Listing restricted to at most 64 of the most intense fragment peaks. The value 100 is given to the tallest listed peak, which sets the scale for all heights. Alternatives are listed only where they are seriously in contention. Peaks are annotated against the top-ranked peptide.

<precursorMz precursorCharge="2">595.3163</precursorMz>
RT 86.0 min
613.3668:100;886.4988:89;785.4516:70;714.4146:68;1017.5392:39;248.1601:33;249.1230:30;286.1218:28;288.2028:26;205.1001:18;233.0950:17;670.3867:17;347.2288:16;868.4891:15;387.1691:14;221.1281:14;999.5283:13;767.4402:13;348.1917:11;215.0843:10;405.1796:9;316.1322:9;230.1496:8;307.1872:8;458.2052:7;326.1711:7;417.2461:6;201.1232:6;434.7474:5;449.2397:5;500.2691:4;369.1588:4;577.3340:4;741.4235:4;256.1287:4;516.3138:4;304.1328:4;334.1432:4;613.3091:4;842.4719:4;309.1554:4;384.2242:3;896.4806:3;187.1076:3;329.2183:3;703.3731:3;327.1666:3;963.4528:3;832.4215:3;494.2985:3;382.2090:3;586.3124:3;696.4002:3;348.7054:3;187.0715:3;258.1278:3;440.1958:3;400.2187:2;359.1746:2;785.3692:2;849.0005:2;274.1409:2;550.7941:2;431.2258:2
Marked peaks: 288.2028 (y2 +LR), 417.2461 (y3 +E), 516.3138 (y4 +V), 613.3668 (y5 +P), 307.1872 (y5^2), 714.4146 (y6 +T), 785.4516 (y7 +A), 886.4988 (y8 +T), 1017.5392 (y9 +M), 304.1328 (b3 +ATM), 405.1796 (b4 +T), 400.2187 (y3-NH3), 696.4002 (y6-H2O), 348.7054 (y6-H2O^2), 767.4402 (y7-H2O), 384.2242 (y7-H2O^2), 868.4891 (y8-H2O), 434.7474 (y8-H2O^2), 999.5283 (y9-H2O), 500.2691 (y9-H2O^2), 550.7941 (y10-H2O^2), 286.1218 (b3-H2O), 387.1691 (b4-H2O), 458.2052 (b5-H2O), 586.3124 (parent-H2O^2), 205.1001 (TM-CO internal), 215.0843 (TM-H2O internal), 233.0950 (TM internal), 256.1287 (TAT-H2O internal), 274.1409 (TAT internal), 316.1322 (TMT-H2O internal), 326.1711 (PVE internal), 334.1432 (TMT internal)
Likeliest peptide: ATMTATPVELR
Confidence: very high, 99%
Formula: C50H88N14O17S; Calculated mass: 1188.6173 Da; Bond coverage: 8 of 10; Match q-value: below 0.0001; Protein's organism: Chlorobaculum tepidum; Observed mass: 1188.618 Da

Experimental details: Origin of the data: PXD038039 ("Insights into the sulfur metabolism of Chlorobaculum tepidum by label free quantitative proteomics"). The sample was sourced from Chlorobaculum tepidum TLS. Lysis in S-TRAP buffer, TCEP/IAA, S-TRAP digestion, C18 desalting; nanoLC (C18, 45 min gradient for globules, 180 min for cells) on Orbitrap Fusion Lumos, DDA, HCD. Recorded for this sample: material: whole cell lysate; time: 20 hours post incubation. The digesting enzyme was trypsin. Fragmented using HCD.